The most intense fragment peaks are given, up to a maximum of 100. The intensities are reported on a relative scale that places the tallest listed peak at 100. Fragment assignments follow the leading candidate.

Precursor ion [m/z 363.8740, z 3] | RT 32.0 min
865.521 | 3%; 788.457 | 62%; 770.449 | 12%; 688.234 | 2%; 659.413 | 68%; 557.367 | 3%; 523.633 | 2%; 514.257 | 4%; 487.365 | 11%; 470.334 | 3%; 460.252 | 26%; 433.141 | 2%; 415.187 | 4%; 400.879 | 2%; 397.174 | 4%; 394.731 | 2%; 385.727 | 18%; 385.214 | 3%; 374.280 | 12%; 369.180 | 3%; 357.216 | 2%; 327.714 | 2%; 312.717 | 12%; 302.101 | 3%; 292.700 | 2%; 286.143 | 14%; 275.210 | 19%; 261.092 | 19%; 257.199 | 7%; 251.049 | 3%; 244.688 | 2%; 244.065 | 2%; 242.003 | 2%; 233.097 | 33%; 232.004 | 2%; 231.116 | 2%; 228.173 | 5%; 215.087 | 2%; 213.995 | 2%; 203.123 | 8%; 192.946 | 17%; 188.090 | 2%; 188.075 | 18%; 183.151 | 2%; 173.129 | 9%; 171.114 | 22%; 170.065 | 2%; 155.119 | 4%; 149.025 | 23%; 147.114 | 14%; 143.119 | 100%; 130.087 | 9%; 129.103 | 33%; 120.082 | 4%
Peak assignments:
* 147.11 = y1 +K
* 275.21 = y2 +K
* 374.28 = y3 +V
* 487.37 = y4 +L
* 659.41 = y6 +GD
* 788.46 = y7 +E
* 394.73 = y7 2+
* 460.25 = y8 2+ +M
* 171.11 = b2 +AV
* 129.10 = y1-H2O
* 130.09 = y1-NH3
* 257.20 = y2-H2O
* 470.33 = y4-NH3
* 770.45 = y7-H2O
* 385.73 = y7-H2O 2+
* 143.12 = a2
* 203.12 = int(VM-CO)
* 228.17 = int(VK)
* 231.12 = int(VM)
* 233.10 = int(ME-CO)
* 261.09 = int(ME)
* 286.14 = int(GDL)
* 302.10 = int(EGD)
* 385.21 = int(GDLV)
* 415.19 = int(EGDL)
* 433.14 = int(MEGD)
Peptide matches: {"AVMEGDLVKK": "firm, 99%"}
Mods: none; Bonds covered: 7 of 9; Protein's organism: Homo sapiens; Neutral mass: 1088.600 Da; Stretches of unproven order: A1-V2, G5-D6

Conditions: The sample originates from Homo sapiens. Tandem mass spectra were obtained by HCD.